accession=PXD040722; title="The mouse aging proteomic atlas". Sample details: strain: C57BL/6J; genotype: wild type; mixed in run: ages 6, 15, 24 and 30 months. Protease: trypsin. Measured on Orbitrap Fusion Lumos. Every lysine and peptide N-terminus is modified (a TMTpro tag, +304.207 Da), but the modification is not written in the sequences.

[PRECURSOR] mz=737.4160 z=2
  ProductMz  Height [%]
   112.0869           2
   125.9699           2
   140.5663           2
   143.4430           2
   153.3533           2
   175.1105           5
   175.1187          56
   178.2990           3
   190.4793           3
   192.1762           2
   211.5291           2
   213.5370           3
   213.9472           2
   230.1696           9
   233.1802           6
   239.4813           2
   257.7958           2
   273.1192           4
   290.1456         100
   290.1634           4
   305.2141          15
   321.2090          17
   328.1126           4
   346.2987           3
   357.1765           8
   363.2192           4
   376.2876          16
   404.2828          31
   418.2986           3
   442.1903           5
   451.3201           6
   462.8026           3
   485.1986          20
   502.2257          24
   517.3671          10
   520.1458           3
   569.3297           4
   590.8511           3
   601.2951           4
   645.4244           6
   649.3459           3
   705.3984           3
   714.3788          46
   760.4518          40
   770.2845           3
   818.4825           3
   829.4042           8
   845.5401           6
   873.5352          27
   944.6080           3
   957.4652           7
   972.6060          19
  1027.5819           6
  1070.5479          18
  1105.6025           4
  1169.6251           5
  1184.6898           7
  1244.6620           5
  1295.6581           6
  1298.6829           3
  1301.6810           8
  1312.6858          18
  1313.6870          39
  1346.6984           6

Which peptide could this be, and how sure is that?
VLQDLVPDDR (high, 99%)

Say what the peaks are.
112.0869 is Imm-R-NH3 | 175.1187 is y(1) | 273.1192 is y(2)-NH3 | 290.1456 is y(2) | 305.2141 is tag ion | 328.1126 is PDD internal | 357.1765 is LQD internal | 376.2876 is a(1) | 404.2828 is b(1) | 485.1986 is y(4)-NH3 | 502.2257 is y(4) | 517.3671 is b(2) | 601.2951 is y(5) | 645.4244 is b(3) | 714.3788 is y(6) | 760.4518 is b(4) | 829.4042 is y(7) | 845.5401 is a(5) | 873.5352 is b(5) | 944.6080 is a(6) | 957.4652 is y(8) | 972.6060 is b(6) | 1070.5479 is y(9) | 1184.6898 is b(8)

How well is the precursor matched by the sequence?
Error in ppm: +1.0 (calculated m/z 737.4153).

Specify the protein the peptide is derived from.
Zinc finger protein 512 (Znf512, Q69Z99), residues 369 to 378 (not unique: other genes encoding it, 1).

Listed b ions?
b1, b2, b3, b4, b5, b6 and b8.

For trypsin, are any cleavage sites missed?
Count: 0.